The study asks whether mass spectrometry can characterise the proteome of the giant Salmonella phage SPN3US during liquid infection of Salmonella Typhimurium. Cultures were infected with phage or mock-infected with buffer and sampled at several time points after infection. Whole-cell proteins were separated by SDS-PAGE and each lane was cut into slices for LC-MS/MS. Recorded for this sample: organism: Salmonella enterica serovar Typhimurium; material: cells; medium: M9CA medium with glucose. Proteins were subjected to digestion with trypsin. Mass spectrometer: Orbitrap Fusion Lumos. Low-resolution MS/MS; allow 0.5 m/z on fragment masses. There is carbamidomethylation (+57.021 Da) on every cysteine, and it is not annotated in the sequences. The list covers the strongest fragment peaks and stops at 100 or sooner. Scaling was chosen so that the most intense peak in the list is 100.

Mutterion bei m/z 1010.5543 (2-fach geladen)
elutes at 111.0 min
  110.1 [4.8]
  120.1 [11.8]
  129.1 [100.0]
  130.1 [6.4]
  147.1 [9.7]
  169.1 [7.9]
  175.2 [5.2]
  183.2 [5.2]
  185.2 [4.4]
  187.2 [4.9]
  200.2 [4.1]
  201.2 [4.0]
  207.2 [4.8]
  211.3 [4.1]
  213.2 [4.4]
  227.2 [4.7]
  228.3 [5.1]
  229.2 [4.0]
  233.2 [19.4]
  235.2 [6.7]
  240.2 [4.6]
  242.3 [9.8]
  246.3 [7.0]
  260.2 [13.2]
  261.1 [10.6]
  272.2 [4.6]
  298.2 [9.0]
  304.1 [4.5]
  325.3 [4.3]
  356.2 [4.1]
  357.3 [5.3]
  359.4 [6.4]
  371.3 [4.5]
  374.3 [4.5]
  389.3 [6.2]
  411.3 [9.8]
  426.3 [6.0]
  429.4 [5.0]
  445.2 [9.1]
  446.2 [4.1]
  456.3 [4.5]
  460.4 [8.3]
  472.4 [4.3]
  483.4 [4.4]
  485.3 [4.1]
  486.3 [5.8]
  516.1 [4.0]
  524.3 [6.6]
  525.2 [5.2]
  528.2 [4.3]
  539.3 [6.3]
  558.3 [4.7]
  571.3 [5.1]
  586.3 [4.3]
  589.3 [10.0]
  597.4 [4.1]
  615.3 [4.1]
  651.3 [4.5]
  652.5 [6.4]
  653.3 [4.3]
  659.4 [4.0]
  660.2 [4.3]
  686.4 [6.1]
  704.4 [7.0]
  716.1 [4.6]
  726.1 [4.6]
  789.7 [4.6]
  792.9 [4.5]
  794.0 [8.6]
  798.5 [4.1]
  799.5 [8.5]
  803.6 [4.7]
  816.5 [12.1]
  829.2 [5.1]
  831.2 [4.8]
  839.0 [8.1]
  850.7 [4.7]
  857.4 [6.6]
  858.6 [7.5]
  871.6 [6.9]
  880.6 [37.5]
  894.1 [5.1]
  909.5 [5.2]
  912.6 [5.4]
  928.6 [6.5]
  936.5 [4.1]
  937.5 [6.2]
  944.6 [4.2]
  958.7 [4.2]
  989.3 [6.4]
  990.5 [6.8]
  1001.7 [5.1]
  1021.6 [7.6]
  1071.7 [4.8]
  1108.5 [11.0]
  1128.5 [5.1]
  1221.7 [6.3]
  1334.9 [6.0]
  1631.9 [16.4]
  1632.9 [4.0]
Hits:
  FIKPAELLSW(+31.99)VDETVLK - 0.85
Elemental formula: C95H150N20O28; Intensity explained: 44%; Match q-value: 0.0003; Measured neutral mass: 2019.094 Da
Fragment annotation: y1 147.1, y2 260.2, y3 359.4, y4 460.4, y5 589.3, y6 704.4, y7 803.6, y8 1021.6, y9 1108.5, y10 1221.7, y14 1631.9, y14^2+ 816.5, y15^2+ 880.6, b3 389.3, b4 486.3, b7 799.5, b8 912.6, y1-H2O 129.1, y2-H2O 242.3, y5-H2O 571.3, b3-H2O 371.3, b5-H2O 539.3, a2 233.2, y14 iso1 1632.9